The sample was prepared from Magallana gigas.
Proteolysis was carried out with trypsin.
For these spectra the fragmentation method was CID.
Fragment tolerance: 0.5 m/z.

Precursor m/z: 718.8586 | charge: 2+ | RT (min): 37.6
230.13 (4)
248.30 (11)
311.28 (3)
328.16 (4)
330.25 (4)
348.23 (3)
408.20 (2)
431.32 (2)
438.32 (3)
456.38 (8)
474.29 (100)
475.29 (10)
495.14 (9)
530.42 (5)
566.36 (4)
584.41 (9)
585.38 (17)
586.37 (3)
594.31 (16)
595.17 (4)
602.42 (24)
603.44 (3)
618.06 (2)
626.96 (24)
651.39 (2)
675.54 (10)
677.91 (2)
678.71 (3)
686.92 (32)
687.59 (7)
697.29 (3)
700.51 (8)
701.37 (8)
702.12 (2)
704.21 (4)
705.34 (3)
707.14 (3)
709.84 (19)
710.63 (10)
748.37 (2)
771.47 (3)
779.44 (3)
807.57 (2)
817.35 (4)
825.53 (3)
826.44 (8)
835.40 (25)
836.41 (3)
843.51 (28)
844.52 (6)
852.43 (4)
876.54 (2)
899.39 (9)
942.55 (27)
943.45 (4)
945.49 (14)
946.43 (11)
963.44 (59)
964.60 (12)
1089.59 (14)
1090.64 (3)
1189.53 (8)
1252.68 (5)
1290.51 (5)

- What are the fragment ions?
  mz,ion
248.30,y2+
474.29,y4+
602.42,y5+
843.51,y7+
942.55,y8+
1089.59,y9+
1252.68,y10+
626.96,y10++
675.54,y11++
348.23,b3+
495.14,b4+
594.31,b5+
835.40,b7+
963.44,b8+
1189.53,b10+
1290.51,b11+
230.13,y2-H2O+
456.38,y4-H2O+
584.41,y5-H2O+
585.38,y5-NH3+
825.53,y7-H2O+
826.44,y7-NH3+
330.25,b3-H2O+
817.35,b7-H2O+
945.49,b8-H2O+
566.36,a5+
709.84,parent-H2O++
475.29,y4+ M+1
586.37,y5-NH3+ M+1
595.17,b5+ M+1
603.44,y5+ M+1
836.41,b7+ M+1
844.52,y7+ M+1
943.45,y8+ M+1
964.60,b8+ M+1
1090.64,y9+ M+1

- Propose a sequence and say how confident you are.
  SPYM[+15.9949]VQIQPETK - 0.99

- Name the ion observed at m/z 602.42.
  Peak at m/z 602.42, assigned y5+: the last 5 residues (QPETK), charge 1+.

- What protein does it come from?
  Filamin-C (CGI_10003521, K1PW06), residues 723 to 734; it is shared, with other genes numbering 1.